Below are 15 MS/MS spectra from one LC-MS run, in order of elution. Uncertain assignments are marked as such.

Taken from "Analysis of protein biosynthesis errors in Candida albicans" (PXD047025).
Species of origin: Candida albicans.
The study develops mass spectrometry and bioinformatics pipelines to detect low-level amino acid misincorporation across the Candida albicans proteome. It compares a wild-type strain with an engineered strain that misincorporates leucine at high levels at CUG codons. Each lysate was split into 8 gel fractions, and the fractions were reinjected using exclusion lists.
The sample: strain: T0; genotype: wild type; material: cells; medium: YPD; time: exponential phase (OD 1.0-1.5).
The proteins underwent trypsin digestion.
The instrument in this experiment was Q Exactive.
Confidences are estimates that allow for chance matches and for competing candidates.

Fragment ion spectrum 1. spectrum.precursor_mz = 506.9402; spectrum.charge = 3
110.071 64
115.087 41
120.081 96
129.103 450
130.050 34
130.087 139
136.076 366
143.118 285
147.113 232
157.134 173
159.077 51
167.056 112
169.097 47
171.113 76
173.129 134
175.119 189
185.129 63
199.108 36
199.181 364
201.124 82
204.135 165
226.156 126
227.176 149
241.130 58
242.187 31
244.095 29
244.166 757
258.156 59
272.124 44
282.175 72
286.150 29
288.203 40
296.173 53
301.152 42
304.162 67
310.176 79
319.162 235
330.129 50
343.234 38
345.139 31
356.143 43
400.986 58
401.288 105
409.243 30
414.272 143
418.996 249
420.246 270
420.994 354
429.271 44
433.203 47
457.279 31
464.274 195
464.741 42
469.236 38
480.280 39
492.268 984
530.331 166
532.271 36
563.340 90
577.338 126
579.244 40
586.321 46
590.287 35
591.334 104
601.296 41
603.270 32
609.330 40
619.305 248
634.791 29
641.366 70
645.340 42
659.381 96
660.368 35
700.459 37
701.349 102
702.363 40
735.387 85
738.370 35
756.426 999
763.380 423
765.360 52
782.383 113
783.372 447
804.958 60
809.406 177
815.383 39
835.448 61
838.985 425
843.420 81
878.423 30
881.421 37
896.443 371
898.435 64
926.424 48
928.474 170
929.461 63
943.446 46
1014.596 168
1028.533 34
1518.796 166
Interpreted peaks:
* 175.119 = y1+
* 288.203 = y2+
* 401.288 = y3+
* 530.331 = y4+
* 659.381 = y5+
* 756.426 = y6+
* 928.474 = y7+
* 464.741 = y7++
* 258.156 = b2+
* 492.268 = b4+
* 591.334 = b5+
* 296.173 = b5++
* 763.380 = b6+
* 641.366 = y5-H2O+
* 241.130 = b2-NH3+
* 843.420 = b7-NH3+
* 464.274 = a4+
* 563.340 = a5+
* 735.387 = a6+
* 1518.796 = precursor+
* 356.143 = int. PEE
* 110.071 = imm. H
Match: TRPHVD(cam)PEEIIR (confidence 0.90)
Backbone bonds with an ion: 9 of 11; Order not shown by the fragments: T1-R2, P3-H4

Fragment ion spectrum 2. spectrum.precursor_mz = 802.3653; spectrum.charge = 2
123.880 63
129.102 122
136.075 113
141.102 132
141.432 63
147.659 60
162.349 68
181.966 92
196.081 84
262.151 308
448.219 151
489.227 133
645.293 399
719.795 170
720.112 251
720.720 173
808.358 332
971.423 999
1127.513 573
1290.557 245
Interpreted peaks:
* 262.151 = y2+
* 645.293 = y6+
* 808.358 = y7+
* 971.423 = y8+
* 1127.513 = y10+
* 141.102 = a2+
* 136.075 = imm. Y
Match: APSGYGVYYGPNDSR at M+1 (confidence 0.90)
Backbone bonds with an ion: 5 of 14; Order not shown by the fragments: A1-Y5, G6-V7, G10-D13, S14-R15

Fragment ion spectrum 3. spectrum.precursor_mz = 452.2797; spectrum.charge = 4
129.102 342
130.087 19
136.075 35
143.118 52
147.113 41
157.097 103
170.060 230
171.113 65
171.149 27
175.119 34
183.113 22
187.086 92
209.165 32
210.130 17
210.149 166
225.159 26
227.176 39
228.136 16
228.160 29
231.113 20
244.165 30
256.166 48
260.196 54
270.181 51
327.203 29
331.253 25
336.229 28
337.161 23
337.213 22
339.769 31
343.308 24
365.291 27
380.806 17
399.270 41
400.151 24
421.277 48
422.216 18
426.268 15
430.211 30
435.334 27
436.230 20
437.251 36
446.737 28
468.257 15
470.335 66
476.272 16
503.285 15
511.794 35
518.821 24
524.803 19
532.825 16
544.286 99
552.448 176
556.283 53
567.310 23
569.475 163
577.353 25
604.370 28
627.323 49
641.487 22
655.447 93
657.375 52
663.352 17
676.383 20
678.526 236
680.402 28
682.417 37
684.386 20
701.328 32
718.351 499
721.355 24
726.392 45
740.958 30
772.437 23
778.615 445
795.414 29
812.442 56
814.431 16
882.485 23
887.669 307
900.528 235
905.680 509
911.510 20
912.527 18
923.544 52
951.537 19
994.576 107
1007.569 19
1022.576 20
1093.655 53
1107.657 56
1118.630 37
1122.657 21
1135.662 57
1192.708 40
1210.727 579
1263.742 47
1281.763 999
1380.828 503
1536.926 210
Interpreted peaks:
* 147.113 = y1+
* 260.196 = y2+
* 470.335 = y4+
* 655.447 = y5+
* 577.353 = y10++
* 1210.727 = y11+
* 1281.763 = y12+
* 1380.828 = y13+
* 1536.926 = y15+
* 157.097 = b2+
* 270.181 = b3+
* 327.203 = b4+
* 426.268 = b5+
* 923.544 = b11+
* 518.821 = b12++
* 130.087 = y1-NH3+
* 1192.708 = y11-H2O+
* 1263.742 = y12-H2O+
* 682.417 = y13-NH3++
* 129.102 = a2+
* 228.136 = int. VAG
* 256.166 = int. GVV
Match: GVIGVVAGGGRIDK(cam)PLLK (confidence 0.70); or GVIGVVAGGGRID(cam)KPLLK (confidence 0.05)

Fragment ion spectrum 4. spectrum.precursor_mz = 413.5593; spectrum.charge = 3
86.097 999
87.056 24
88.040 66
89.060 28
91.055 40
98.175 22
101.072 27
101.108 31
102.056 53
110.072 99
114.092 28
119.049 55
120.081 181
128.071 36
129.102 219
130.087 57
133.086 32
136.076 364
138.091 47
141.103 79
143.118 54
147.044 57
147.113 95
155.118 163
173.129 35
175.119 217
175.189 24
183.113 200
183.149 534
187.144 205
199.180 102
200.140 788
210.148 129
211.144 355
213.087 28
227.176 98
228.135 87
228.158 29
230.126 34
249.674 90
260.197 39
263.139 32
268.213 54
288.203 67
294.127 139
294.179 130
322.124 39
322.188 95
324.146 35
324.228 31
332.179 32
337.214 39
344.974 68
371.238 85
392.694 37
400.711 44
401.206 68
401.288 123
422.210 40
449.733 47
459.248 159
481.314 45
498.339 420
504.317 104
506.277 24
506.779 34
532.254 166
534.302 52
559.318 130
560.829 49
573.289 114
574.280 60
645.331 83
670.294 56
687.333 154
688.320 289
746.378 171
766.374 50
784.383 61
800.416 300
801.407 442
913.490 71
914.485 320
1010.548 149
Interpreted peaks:
* 175.119 = y1+
* 322.188 = y2+
* 459.248 = y3+
* 230.126 = y3++
* 574.280 = y4+
* 688.320 = y5+
* 801.407 = y6+
* 401.206 = y6++
* 914.485 = y7+
* 506.277 = y8++
* 228.135 = b2+
* 784.383 = y6-NH3+
* 392.694 = y6-NH3++
* 87.056 = a1+
* 200.140 = a2+
* 324.228 = int. LPL
* 86.097 = imm. L/I
* 110.072 = imm. H
* 120.081 = imm. F
Match: NLPLLNN(deam)HFR (confidence 0.55); or NLPLLN(deam)NHFR (confidence 0.40)

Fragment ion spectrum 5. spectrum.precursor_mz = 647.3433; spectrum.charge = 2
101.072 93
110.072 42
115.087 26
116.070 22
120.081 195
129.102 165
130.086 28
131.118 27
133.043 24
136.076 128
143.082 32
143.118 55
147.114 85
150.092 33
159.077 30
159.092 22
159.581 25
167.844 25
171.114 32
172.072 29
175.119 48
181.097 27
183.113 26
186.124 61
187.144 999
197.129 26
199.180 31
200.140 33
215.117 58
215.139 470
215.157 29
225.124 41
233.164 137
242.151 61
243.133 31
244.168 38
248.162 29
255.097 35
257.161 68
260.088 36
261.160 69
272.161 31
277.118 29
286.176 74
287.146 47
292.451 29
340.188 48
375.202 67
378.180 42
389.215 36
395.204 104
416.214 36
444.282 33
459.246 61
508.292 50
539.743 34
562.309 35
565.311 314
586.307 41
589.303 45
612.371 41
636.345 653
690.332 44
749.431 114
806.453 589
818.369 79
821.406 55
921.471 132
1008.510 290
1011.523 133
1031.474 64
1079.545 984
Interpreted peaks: none made
Match: unassigned

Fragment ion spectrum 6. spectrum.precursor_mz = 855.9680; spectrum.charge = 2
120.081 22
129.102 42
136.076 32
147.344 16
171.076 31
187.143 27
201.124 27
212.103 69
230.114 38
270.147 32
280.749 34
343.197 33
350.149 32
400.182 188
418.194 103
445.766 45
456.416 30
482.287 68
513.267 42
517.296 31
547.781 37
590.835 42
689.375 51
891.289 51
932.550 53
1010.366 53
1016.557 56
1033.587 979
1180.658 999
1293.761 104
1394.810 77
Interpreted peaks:
* 482.287 = y3+
* 1033.587 = y8+
* 517.296 = y8++
* 1180.658 = y9+
* 590.835 = y9++
* 1293.761 = y10+
* 1394.810 = y11+
* 418.194 = b4+
* 1016.557 = b9+
* 689.375 = y11-NH3++
* 171.076 = b2-H2O+
* 400.182 = b4-H2O+
* 513.267 = b5-H2O+
* 212.103 = int. TQ-H2O
* 230.114 = int. TQ
* 343.197 = int. QTI
* 120.081 = imm. F
Match: STQTIFPLQNVH(cam)IR (confidence 0.40)

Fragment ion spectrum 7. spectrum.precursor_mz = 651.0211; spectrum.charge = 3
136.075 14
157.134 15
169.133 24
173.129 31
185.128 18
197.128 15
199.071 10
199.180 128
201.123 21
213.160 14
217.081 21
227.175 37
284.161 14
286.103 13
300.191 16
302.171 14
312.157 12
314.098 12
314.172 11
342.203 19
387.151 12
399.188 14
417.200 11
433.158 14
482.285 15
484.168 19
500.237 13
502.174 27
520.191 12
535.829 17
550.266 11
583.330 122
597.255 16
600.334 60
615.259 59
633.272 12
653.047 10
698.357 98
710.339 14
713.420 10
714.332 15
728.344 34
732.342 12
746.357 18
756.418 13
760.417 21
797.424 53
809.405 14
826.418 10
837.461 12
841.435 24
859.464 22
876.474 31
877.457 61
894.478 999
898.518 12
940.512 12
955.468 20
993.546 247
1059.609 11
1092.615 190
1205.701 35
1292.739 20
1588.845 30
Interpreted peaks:
* 482.285 = y3+
* 583.330 = y4+
* 698.357 = y5+
* 797.424 = y6+
* 894.478 = y7+
* 993.546 = y8+
* 1092.615 = y9+
* 1205.701 = y10+
* 1292.739 = y11+
* 227.175 = b2+
* 342.203 = b3+
* 746.357 = b7+
* 876.474 = y7-H2O+
* 877.457 = y7-NH3+
* 728.344 = b7-H2O+
* 841.435 = b8-H2O+
* 199.180 = a2+
* 169.133 = int. VP-CO
* 173.129 = int. SI-CO
* 197.128 = int. VP
* 199.071 = int. DT-H2O
* 201.123 = int. SI
* 213.160 = int. IV
* 217.081 = int. DT
* 284.161 = int. TSI-H2O
* 300.191 = int. SIV
* 302.171 = int. TSI
* 312.157 = int. PVD
* 417.200 = int. DTSI
* 433.158 = int. DTDT
Match: LLDTDTSIVVPVDTH(cam)IR (confidence 0.70)

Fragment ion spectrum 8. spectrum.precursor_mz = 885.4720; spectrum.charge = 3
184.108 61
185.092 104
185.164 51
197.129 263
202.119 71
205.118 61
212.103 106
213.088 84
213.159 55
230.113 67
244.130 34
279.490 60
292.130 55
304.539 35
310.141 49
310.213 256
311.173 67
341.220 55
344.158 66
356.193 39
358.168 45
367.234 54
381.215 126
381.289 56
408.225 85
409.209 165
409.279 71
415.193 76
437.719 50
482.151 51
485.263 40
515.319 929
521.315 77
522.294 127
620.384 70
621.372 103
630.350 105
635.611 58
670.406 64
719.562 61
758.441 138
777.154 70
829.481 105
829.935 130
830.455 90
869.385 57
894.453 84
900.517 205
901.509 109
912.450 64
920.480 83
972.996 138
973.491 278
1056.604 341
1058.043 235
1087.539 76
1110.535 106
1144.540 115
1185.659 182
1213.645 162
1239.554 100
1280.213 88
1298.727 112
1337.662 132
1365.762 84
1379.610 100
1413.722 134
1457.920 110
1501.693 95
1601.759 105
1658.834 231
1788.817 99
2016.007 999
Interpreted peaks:
* 515.319 = y5+
* 630.350 = y6+
* 758.441 = y7+
* 829.481 = y8+
* 900.517 = y9+
* 1056.604 = y11+
* 1185.659 = y12+
* 1298.727 = y13+
* 1658.834 = y17+
* 829.935 = y17++
* 972.996 = y20++
* 2016.007 = y21+
* 1058.043 = y22++
* 230.113 = b2+
* 920.480 = y19-H2O++
* 212.103 = b2-H2O+
* 213.088 = b2-NH3+
* 310.141 = b3-NH3+
* 408.225 = b4-H2O+
* 409.209 = b4-NH3+
* 521.315 = b5-H2O+
* 522.294 = b5-NH3+
* 620.384 = b6-H2O+
* 621.372 = b6-NH3+
* 1337.662 = b14-H2O+
* 202.119 = a2+
* 185.092 = int. PS
* 185.164 = int. VI-CO
* 197.129 = int. PV
* 213.159 = int. VI
* 244.130 = int. KD
* 310.213 = int. PVI
* 344.158 = int. SAQG
* 409.279 = int. PVIV
* 973.491 = y20++ isotope
Match: QTPVIVASAQGGMDIEGVAAKDPSAIK at M+1 (confidence 0.99)
Backbone bonds with an ion: 13 of 26; Order not shown by the fragments: Q1-T2, P3-I5, S8-Q10, G11-D14, G17-V18, P23-K27

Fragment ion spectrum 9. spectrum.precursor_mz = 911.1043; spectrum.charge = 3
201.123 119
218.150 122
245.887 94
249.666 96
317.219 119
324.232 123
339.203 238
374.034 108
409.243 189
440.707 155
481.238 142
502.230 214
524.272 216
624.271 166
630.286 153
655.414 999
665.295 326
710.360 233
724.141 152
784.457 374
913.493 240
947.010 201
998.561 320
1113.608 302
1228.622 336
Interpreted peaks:
* 218.150 = y2+
* 317.219 = y3+
* 655.414 = y6+
* 784.457 = y7+
* 998.561 = y9+
* 201.123 = y2-NH3+
* 339.203 = int. PLQ
Match: GADNSTLIETSNDSVNN(deam)DVEPLQVAK (confidence 0.15); or GADN(deam)STLIETSNDSVNNDVEPLQVAK (confidence 0.10); or GADNSTLIETSN(deam)DSVNNDVEPLQVAK (confidence 0.10); or GADNSTLIETSNDSVNNDVEPLQVAK at M+1 (confidence 0.10)

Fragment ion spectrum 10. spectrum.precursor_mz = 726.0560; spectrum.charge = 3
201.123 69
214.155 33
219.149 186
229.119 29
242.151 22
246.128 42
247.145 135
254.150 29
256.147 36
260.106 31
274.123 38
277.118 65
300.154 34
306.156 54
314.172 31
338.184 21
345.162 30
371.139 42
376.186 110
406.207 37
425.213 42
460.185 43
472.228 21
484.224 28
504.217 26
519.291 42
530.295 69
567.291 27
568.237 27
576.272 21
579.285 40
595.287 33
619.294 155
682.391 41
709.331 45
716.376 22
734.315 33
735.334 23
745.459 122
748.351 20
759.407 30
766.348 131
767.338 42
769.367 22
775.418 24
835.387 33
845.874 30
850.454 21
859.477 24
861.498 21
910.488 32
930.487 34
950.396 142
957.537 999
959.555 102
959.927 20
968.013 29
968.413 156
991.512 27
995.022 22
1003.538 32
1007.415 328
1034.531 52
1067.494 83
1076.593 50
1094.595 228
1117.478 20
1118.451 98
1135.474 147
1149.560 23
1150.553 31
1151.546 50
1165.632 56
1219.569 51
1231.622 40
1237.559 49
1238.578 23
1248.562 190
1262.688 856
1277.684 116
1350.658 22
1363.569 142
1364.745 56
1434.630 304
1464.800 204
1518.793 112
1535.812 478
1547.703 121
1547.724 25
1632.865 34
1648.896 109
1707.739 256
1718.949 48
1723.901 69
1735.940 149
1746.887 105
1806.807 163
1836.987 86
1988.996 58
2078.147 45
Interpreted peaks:
* 530.295 = y5+
* 1231.622 = y11+
* 716.376 = y13++
* 1746.887 = y16+
* 930.487 = y17++
* 1988.996 = y18+
* 995.022 = y18++
* 314.172 = b3+
Match: LAELDLSSIEEDKSLPSAQK at M+3 (confidence 0.45)

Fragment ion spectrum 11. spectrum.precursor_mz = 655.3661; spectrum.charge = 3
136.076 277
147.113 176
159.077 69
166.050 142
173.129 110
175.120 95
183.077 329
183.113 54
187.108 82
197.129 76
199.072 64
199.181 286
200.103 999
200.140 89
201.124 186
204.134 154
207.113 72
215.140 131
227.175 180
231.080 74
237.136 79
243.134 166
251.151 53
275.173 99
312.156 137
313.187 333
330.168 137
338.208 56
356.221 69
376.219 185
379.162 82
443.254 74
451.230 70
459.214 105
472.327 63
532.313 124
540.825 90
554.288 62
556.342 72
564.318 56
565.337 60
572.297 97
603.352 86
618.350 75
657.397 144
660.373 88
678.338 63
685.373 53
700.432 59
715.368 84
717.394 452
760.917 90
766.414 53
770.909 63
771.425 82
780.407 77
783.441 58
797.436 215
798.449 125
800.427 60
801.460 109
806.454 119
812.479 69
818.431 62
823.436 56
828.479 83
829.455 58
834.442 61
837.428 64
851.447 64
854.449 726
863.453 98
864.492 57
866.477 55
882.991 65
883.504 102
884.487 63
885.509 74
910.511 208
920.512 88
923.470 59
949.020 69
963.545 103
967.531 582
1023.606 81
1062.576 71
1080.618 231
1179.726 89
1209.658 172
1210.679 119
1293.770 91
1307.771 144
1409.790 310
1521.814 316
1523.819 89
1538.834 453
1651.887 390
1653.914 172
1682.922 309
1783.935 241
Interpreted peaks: none made
Match: unassigned

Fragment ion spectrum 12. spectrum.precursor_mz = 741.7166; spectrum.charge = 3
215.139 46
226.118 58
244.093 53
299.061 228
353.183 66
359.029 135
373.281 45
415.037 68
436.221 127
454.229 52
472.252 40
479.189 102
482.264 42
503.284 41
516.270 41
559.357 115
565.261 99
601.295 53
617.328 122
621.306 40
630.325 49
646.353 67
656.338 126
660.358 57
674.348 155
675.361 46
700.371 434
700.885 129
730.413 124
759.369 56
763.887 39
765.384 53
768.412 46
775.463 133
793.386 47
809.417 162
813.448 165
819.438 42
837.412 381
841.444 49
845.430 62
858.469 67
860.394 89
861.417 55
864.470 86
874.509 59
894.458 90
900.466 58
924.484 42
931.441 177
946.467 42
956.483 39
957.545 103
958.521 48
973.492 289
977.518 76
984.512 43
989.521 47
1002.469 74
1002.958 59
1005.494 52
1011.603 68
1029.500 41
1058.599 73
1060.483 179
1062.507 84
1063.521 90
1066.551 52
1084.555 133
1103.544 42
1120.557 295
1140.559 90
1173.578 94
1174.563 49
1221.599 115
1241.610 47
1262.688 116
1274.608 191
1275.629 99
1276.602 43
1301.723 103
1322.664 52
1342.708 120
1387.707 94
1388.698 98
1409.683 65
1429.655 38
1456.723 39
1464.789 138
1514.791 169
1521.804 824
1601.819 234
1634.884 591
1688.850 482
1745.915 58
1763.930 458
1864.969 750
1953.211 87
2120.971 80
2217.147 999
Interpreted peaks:
* 503.284 = y4+
* 617.328 = y5+
* 730.413 = y6+
* 858.469 = y7+
* 973.492 = y8+
* 1120.557 = y9+
* 1221.599 = y10+
* 1322.664 = y11+
* 1409.683 = y12+
* 601.295 = b5+
* 700.371 = b6+
* 813.448 = b7+
* 900.466 = b8+
* 841.444 = y7-NH3+
* 956.483 = y8-NH3+
* 1103.544 = y9-NH3+
* 984.512 = b9-NH3+
* 1084.555 = b10-H2O+
* 1029.500 = b18-H2O++
Match: KQQESVISTTFDQLNNLEK at M+1 (confidence 0.99)
Backbone bonds with an ion: 11 of 18; Order not shown by the fragments: K1-S5, N16-K19

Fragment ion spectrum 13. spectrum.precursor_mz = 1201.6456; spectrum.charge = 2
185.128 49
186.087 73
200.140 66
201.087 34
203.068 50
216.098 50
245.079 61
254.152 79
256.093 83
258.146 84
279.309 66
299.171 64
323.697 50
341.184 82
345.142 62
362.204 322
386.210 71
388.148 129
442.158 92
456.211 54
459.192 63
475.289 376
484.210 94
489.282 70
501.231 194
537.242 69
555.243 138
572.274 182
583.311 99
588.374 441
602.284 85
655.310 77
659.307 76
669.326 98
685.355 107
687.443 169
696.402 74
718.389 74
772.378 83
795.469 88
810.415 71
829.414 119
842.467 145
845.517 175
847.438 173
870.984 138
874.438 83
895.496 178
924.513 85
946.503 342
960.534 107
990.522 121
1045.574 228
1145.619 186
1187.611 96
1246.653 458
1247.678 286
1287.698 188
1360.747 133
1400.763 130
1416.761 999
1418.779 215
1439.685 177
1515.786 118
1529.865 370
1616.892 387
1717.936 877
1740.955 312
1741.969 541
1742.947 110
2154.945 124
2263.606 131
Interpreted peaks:
* 362.204 = y3+
* 475.289 = y4+
* 588.374 = y5+
* 687.443 = y6+
* 845.517 = y8+
* 960.534 = y9+
* 1145.619 = y11+
* 1246.653 = y12+
* 1416.761 = y14+
* 1529.865 = y15+
* 1616.892 = y16+
* 1717.936 = y17+
* 185.128 = b2+
* 299.171 = b3+
* 386.210 = b4+
* 572.274 = b6+
* 685.355 = b7+
* 258.146 = y2-NH3+
* 555.243 = b6-NH3+
* 186.087 = int. GQ
* 203.068 = int. DS
* 216.098 = int. SQ
* 388.148 = int. NSAN(deam)
Match: AINSAN(deam)ITSLGITGQDSAVIISQK (confidence 0.85)
Backbone bonds with an ion: 16 of 23; Order not shown by the fragments: A1-I2, A5-N6, G11-I12, G14-Q15, S17-A18, S22-K24

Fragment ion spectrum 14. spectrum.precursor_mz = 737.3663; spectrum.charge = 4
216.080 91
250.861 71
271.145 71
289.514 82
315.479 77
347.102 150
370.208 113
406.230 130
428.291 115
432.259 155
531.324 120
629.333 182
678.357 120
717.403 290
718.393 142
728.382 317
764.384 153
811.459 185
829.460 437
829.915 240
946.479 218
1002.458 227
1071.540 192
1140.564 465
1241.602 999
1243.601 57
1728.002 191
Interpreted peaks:
* 432.259 = y4+
* 531.324 = y5+
* 717.403 = y6+
* 946.479 = y8+
* 1140.564 = y10+
* 1241.602 = y11+
* 728.382 = y13++
* 1002.458 = y18++
* 428.291 = b4+
* 829.460 = b7+
* 811.459 = b7-H2O+
* 406.230 = b7-H2O++
* 347.102 = int. GEC(cam)
Match: TVKVWNTIGEC(cam)MATLTGHNDWVSAVR at M+1 (confidence 0.90)
Backbone bonds with an ion: 10 of 25; Order not shown by the fragments: T1-V4, W5-T7, G9-A13, T14-L15, G17-H18, N19-D20, S23-R26

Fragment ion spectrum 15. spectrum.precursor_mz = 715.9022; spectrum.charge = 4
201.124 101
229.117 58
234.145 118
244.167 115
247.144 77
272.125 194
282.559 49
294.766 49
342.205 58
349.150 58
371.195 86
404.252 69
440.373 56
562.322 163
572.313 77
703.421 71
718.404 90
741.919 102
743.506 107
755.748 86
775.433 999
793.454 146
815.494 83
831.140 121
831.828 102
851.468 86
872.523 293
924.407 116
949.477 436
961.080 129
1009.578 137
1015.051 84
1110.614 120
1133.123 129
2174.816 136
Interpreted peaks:
* 815.494 = y8+
* 872.523 = y9+
* 1009.578 = y10+
* 1110.614 = y11+
* 272.125 = b3+
* 371.195 = b4+
* 572.313 = y6-NH3+
* 342.205 = int. EVL
Match: AAEVLLDNNAKDVIAIVTHGILSGNAIK at M+1 (confidence 0.30); or AAEVLLDN(deam)NAKDVIAIVTHGILSGNAIK (confidence 0.15); or AAEVLLDNN(deam)AKDVIAIVTHGILSGNAIK (confidence 0.15)